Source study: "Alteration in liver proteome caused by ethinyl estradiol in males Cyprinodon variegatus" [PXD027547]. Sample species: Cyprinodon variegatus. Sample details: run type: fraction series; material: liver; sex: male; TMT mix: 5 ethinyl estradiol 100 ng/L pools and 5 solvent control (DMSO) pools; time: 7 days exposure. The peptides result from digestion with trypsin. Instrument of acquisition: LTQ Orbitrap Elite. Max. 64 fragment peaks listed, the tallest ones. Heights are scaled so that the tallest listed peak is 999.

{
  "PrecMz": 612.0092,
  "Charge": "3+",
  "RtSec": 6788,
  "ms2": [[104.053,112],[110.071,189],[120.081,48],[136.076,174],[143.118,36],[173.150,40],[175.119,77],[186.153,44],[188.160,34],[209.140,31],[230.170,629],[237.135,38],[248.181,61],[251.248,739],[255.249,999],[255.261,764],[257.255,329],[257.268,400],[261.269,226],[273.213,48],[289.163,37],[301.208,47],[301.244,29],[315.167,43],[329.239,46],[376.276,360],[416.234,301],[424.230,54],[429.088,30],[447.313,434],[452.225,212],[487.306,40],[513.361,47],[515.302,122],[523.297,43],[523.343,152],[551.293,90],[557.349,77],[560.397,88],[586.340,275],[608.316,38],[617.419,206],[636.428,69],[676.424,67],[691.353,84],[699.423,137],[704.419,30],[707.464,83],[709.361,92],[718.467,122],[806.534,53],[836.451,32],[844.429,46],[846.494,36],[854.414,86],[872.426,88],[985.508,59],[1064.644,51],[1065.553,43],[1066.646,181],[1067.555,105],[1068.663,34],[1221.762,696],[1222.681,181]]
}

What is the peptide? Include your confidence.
{"NSLHVGTYLMTGLAK[TMT6plex]": "near certain"}

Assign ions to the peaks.
376.276: y1 | 447.313: y2 | 560.397: y3 | 617.419: y4 | 718.467: y5 | 315.167: b3 | 452.225: b4 | 551.293: b5 | 608.316: b6 | 709.361: b7 | 872.426: b8 | 985.508: b9 | 691.353: b7-H2O | 854.414: b8-H2O | 424.230: a4 | 523.297: a5 | 844.429: a8 | 104.053: imm. M | 110.071: imm. H | 136.076: imm. Y | 230.170: tag ion

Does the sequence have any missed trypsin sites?
The peptide contains none.

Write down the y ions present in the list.
y1, y2, y3, y4 and y5.

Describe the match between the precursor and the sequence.
Error in ppm: +2.0 (calculated m/z 612.0080).

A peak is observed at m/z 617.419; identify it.
m/z: 617.419 | Ion: y4 | Description: the last 4 residues (GLAK), charge 1+